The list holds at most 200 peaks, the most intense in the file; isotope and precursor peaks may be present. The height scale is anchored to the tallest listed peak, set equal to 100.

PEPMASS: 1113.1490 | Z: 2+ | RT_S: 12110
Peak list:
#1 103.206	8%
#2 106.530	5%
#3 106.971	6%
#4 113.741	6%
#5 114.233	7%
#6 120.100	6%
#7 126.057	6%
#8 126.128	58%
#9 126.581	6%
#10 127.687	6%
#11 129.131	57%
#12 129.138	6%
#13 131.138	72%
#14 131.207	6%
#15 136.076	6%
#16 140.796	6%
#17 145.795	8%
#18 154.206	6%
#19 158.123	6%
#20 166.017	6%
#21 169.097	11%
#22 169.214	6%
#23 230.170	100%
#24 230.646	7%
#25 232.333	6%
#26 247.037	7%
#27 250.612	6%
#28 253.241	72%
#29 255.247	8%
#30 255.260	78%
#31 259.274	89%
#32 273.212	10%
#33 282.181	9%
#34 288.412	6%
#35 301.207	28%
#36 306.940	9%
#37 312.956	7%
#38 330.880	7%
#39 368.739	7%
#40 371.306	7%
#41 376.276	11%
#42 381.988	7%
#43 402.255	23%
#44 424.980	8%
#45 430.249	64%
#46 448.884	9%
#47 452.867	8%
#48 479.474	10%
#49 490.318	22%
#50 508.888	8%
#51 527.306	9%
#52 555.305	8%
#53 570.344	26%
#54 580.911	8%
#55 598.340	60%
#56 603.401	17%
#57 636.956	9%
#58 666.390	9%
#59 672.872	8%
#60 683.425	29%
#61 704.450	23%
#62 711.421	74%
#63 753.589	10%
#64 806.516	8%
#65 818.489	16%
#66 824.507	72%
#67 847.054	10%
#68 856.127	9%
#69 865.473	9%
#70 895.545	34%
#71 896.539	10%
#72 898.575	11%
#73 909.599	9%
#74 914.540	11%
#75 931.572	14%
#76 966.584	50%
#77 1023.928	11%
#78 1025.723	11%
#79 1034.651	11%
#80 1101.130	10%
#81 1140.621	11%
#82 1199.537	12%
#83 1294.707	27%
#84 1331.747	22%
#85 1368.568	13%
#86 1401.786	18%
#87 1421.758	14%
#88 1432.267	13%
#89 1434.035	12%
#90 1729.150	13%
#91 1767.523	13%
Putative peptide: [+229.1629]-AEPALLAAQEALNTLNK[+229.1629]
Estimated confidence: 99%
Modified residues: a TMT 6/10/11-plex tag on the N-terminus and a TMT 6/10/11-plex tag on K17 | Matched intensity: 54% | Taxon: Mytilus galloprovincialis
Fragment annotation: 126.13: tag reporter | 129.13: tag reporter | 129.14: tag reporter | 131.14: tag reporter | 230.17: cleaved tag | 273.21: a1 | 282.18: int PAL | 301.21: b1 | 376.28: y1 | 402.26: a2 | 430.25: b2 | 490.32: y2 | 527.31: b3 | 570.34: a4 | 598.34: b4 | 603.40: y3 | 683.43: a5 | 704.45: y4 | 711.42: b5 | 818.49: y5 | 824.51: b6 | 895.55: b7 | 931.57: y6 | 966.58: b8 | 1294.71: b11 | 1401.79: y11

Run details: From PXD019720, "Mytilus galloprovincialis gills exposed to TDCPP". The sample was sourced from Mytilus galloprovincialis. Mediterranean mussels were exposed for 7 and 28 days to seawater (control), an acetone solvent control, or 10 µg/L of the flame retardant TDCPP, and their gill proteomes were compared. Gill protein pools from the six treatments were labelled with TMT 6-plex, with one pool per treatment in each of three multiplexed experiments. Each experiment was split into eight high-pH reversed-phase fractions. enzyme=trypsin. Mass spectrometer used: LTQ Orbitrap Elite.